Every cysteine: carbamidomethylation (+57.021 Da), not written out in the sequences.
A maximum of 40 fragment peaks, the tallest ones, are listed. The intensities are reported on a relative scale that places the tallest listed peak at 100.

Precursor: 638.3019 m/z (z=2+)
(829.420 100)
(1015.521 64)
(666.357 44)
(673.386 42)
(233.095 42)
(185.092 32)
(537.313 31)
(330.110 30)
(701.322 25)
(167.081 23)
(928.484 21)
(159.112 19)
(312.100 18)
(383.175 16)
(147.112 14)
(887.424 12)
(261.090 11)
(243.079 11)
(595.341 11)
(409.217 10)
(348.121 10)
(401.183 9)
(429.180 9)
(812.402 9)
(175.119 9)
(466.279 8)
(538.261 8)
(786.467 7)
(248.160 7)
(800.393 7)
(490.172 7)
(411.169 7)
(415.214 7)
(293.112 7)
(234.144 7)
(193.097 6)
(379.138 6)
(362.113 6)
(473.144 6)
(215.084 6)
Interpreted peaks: y1 +K 147.11, y3 +YR 466.28, y4 +A 537.31, y5 +E 666.36, y6 +Y 829.42, y6++ 415.21, y7 +V 928.48, y8 +S 1015.52, b2 +EM 261.09, b3 +S 348.12, y6-NH3 812.40, b2-H2O 243.08, b3-H2O 330.11, b4-H2O 429.18, a2 233.10, internal YE 293.11
Suggested sequence: EMSVYEAYRK (good, 90%)
Modified residues: none
Formula: C56H86N14O18S
Calculated monoisotopic mass: 1274.5965 Da
Mass error: -5.7 ppm
Intensity explained: 58%
Bonds covered: 7 of 9
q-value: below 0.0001
Precursor neutral mass: 1274.589 Da

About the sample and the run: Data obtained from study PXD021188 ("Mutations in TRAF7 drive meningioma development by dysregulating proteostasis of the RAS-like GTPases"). This one is from Homo sapiens. Experimental condition: material: primary meningeal cells; extract: tryptic digest, total proteome. Proteolytic enzyme: trypsin. Instrument | Q Exactive HF.